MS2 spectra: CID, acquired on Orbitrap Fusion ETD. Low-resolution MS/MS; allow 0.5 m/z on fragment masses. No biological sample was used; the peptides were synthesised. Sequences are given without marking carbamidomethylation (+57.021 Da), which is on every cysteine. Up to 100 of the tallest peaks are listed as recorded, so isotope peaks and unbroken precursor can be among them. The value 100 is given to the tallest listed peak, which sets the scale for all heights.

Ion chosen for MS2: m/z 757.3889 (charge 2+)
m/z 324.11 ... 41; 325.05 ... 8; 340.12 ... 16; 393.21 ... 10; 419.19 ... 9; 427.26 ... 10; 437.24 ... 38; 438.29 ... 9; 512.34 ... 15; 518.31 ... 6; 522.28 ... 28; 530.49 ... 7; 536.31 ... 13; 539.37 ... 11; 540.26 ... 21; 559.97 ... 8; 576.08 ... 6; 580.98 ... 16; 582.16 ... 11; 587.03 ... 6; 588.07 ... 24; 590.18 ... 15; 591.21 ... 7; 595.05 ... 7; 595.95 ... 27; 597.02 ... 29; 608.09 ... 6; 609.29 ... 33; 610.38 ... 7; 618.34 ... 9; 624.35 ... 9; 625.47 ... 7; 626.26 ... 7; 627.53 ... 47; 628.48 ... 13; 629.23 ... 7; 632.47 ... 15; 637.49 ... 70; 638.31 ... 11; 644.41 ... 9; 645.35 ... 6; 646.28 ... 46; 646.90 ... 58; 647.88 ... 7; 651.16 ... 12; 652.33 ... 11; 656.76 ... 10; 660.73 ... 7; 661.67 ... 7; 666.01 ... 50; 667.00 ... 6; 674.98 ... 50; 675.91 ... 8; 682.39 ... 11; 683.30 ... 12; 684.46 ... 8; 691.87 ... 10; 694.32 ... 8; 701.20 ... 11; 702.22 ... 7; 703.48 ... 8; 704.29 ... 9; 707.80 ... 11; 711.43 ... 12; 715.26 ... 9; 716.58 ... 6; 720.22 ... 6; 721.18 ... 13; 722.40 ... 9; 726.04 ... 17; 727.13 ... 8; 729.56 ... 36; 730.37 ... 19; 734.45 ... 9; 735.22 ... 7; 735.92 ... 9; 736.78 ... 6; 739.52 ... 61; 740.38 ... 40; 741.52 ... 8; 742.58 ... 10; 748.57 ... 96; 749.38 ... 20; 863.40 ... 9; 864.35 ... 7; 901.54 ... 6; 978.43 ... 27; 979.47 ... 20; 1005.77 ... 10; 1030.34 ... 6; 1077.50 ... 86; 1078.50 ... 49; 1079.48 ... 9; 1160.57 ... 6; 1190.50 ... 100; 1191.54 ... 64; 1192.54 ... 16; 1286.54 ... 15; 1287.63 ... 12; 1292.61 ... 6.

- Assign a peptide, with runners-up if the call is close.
  VQEQQHLDVLTGF
Probability correct: 0.99

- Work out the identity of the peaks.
  324.11 is y3 | 340.12 is b3-NH3 | 419.19 is y4-H2O | 437.24 is y4 | 438.29 is y4 13C | 518.31 is y5-H2O | 536.31 is y5 | 646.28 is b11 2+ | 651.16 is y6 | 674.98 is b12 2+ | 707.80 is y12 2+ | 748.57 is prec-H2O 2+ | 863.40 is b7 | 901.54 is y8 | 978.43 is b8 | 979.47 is b8 13C | 1077.50 is b9 | 1078.50 is b9 13C | 1190.50 is b10 | 1191.54 is b10 13C | 1286.54 is y11 | 1287.63 is y11 13C

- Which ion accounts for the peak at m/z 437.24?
  The m/z 437.24 peak is y4, meaning the last 4 residues (LTGF), charge 1+.

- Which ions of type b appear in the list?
  b7, b8, b9, b10, b11 and b12.